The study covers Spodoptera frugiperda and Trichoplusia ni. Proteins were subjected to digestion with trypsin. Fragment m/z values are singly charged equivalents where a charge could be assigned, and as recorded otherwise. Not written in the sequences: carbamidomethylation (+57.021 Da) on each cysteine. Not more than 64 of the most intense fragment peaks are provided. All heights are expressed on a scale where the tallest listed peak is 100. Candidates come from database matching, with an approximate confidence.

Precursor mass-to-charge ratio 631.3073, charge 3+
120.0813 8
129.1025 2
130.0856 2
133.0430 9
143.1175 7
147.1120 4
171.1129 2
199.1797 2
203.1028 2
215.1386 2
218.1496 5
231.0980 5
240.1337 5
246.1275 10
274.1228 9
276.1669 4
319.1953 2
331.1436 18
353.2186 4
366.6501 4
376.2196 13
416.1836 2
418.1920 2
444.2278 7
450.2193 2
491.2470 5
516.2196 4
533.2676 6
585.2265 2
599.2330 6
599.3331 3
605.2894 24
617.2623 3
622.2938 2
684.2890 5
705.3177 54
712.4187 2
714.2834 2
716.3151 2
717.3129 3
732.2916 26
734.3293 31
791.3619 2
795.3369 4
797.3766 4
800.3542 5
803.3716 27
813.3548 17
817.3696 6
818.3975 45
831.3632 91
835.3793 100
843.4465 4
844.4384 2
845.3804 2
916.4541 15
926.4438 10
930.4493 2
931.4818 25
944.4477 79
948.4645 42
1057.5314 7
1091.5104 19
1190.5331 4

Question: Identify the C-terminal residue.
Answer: The residue is lysine (K).

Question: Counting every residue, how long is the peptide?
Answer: 18 residues.

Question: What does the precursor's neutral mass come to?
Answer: The neutral mass is 1890.900 Da, from (m/z − 1.00728) × 3.

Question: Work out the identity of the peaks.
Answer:
147.1120	y_1
218.1496	y_2
319.1953	y_3
376.2196	y_4
491.2470	y_5
246.1275	y_5++
605.2894	y_6
734.3293	y_7
835.3793	y_8
418.1920	y_8++
948.4645	y_9
516.2196	b_5
617.2623	b_6
732.2916	b_7
366.6501	b_7++
831.3632	b_8
416.1836	b_8++
944.4477	b_9
1057.5314	b_10
129.1025	y_1-H2O
130.0856	y_1-NH3
716.3151	y_7-H2O
717.3129	y_7-NH3
817.3696	y_8-H2O
930.4493	y_9-H2O
274.1228	b_3-H2O
714.2834	b_7-H2O
813.3548	b_8-H2O
926.4438	b_9-H2O
803.3716	a_8
916.4541	a_9
203.1028	internal TE-CO
215.1386	internal IT
231.0980	internal TE
120.0813	imm F

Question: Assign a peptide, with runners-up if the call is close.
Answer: FGSSHTDVIITENDGTAK
Estimated probability: 99%